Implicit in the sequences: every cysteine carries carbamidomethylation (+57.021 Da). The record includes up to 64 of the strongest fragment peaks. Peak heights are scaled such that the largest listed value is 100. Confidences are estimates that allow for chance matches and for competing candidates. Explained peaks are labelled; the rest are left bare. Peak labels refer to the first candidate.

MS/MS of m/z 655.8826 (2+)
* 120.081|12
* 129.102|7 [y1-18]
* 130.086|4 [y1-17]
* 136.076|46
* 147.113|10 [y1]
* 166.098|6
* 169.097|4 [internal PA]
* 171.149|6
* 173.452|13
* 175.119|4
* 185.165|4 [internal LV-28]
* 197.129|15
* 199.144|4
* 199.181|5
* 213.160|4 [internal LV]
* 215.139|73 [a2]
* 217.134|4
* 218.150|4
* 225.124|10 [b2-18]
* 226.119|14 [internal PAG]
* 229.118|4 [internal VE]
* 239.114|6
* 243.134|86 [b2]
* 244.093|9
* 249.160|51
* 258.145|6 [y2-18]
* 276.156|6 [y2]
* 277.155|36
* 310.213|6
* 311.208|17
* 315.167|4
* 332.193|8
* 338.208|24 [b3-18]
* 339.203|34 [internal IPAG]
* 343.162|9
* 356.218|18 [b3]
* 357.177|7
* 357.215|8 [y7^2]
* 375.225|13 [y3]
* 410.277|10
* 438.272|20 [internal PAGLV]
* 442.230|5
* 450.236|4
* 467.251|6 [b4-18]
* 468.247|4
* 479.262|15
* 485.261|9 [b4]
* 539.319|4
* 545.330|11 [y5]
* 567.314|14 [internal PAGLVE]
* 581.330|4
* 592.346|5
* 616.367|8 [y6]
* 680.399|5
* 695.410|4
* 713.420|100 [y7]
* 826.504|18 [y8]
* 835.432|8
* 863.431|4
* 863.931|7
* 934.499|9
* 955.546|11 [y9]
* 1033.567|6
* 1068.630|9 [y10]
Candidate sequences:
#1 ELLEIPAGLVEK: 0.99
PTMs: none; Precursor mass error: +1.0 ppm; Intensity explained: 59%; Backbone bonds with an ion: 9 of 11; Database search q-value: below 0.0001; From protein: Hydrolase, NUDIX family (nudF, D5REB5); Residues: 66-77; Species: Fusobacterium nucleatum; Neutral mass: 1309.751 Da; Residues whose order the peaks leave open: E1-L2, G8-L9
Likely co-fragmented peptide: YLVVNEIFNAK/2 at m/z 655.36, with 218.150 [y2], 277.155 [b2], 332.193 [y3], 479.262 [y4], 592.346 [y5], 835.432 [y7], 934.499 [y8], 1033.567 [y9]

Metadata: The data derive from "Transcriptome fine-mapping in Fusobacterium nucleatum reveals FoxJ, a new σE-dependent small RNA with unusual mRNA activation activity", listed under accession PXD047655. Origin (species): Fusobacterium nucleatum subsp. nucleatum ATCC 23726. Conditions of this sample: strain: ATCC 23726; material: cells; genome: NZ_CP028109.1. Protease for the digest: trypsin. Run on Orbitrap Fusion, fragmented with HCD.